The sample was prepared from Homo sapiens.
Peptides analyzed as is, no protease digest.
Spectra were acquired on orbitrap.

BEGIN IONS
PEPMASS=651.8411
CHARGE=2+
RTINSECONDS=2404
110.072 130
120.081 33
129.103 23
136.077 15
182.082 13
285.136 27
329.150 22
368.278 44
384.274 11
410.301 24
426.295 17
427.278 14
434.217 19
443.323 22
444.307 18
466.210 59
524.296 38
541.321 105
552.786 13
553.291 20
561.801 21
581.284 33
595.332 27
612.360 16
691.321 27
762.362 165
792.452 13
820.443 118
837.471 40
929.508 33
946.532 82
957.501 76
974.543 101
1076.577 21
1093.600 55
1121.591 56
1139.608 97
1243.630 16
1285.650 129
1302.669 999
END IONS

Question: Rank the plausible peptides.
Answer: RLRDAPQHFY
Est. probability: 99%

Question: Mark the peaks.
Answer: [(110.072, "immonium H"), (120.081, "immonium F"), (136.077, "immonium Y"), (182.082, "y1"), (329.150, "y2"), (426.295, "b3"), (434.217, "internal APQH"), (466.210, "y3"), (524.296, "b4-17"), (541.321, "b4"), (552.786, "b9-17^2+"), (595.332, "b5-17"), (612.360, "b5"), (691.321, "y5"), (762.362, "y6"), (820.443, "b7-17"), (837.471, "b7"), (957.501, "b8-17"), (1093.600, "a9"), (1121.591, "b9"), (1302.669, "precursor")]